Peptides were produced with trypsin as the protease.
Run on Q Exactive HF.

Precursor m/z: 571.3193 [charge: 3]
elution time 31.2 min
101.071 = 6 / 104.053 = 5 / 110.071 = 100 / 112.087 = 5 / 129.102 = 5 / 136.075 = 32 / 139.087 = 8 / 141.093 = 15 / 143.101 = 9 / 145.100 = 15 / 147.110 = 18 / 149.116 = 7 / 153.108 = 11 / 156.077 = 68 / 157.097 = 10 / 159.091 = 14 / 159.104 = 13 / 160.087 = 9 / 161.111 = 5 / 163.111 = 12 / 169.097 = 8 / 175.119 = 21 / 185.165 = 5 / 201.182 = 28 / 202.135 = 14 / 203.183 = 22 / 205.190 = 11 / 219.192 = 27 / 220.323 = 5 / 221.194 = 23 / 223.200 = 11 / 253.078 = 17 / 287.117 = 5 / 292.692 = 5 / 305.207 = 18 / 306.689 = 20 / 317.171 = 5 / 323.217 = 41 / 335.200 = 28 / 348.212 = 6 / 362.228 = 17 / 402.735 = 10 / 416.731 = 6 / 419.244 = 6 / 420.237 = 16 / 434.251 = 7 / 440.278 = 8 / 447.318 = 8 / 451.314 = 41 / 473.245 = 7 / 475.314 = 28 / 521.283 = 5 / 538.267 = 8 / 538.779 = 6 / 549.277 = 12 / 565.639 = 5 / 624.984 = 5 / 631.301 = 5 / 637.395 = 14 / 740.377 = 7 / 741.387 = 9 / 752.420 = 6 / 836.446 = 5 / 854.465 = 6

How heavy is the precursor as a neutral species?
1710.936 Da [(m/z − 1.00728) × 3].

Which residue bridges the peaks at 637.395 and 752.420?
The two peaks differ by 115.025; this matches aspartate (D), residue mass 115.027.

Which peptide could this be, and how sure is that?
* (+304.21)-GIHGYQDWK(+304.21) (confidence 99%)

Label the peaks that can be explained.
{"imm. H": 110.071, "y1": 451.314, "imm. Y": 136.075, "b4^2+": 335.200, "b2": 475.314, "b3^2+": 306.689, "tag ion": 305.207, "b1": 362.228, "imm. W": 159.091, "y2": 637.395, "a2": 447.318, "b7^2+": 538.267, "y3": 752.420, "imm. Q": 101.071, "b5^2+": 416.731, "precursor-NH3^3+": 565.639}

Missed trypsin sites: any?
The peptide contains none.

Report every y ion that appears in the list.
y1, y2 and y3.